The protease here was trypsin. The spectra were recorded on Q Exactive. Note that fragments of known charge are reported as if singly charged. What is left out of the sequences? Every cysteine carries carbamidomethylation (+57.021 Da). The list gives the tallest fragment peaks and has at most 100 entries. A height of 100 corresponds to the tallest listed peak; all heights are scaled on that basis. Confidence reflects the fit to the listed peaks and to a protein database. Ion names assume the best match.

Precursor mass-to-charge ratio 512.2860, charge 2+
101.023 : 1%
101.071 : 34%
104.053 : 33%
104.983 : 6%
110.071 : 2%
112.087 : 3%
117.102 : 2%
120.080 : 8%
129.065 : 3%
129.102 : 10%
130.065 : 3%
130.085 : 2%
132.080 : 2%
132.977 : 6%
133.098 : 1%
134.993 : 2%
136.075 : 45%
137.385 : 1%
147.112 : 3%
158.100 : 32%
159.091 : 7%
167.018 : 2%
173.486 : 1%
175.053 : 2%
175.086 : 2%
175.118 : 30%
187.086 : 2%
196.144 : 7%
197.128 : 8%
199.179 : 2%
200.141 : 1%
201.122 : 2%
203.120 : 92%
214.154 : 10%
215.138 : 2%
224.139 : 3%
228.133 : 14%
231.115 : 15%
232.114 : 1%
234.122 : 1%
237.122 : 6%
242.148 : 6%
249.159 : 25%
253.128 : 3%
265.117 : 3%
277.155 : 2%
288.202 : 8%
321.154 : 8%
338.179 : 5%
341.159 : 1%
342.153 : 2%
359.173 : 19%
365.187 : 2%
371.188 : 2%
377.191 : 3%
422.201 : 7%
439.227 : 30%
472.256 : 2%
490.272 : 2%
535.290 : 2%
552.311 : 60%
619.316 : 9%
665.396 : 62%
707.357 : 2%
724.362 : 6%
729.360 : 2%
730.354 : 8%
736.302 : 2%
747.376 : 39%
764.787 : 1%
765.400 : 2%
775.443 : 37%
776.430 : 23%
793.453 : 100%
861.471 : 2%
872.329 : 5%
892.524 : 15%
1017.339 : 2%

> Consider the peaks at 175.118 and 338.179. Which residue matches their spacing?
A difference of 163.061 is observed; it matches tyrosine (Y), residue mass 163.063.

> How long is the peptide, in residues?
Number of residues: 8.

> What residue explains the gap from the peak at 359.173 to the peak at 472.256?
That is a gap of 113.083, so it matches leucine or isoleucine (L/I) (residue mass 113.084).

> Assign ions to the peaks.
175.118 is y(1) +R; 338.179 is y(2) +Y; 439.227 is y(3) +T; 552.311 is y(4) +I; 665.396 is y(5) +I; 793.453 is y(6) +Q; 892.524 is y(7) +V; 231.115 is b(2) +MV; 359.173 is b(3) +Q; 472.256 is b(4) +I; 321.154 is y(2)-NH3; 422.201 is y(3)-NH3; 535.290 is y(4)-NH3; 775.443 is y(6)-H2O; 776.430 is y(6)-NH3; 341.159 is b(3)-H2O; 203.120 is a(2); 197.128 is int(IT-H2O); 214.154 is int(QI-CO); 215.138 is int(IT); 228.133 is int(VQ); 237.122 is int(TY-CO); 242.148 is int(QI); 265.117 is int(TY); 101.071 is imm. Q; 104.053 is imm. M; 112.087 is imm. R-NH3; 136.075 is imm. Y

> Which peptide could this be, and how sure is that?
{"MVQIITYR": "very high, 99%"}

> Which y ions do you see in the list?
y1, y2, y3, y4, y5, y6 and y7.

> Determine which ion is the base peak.
The ion y(6) gives the peak at m/z 793.453; it corresponds to the last 6 residues (QIITYR), charge 1+.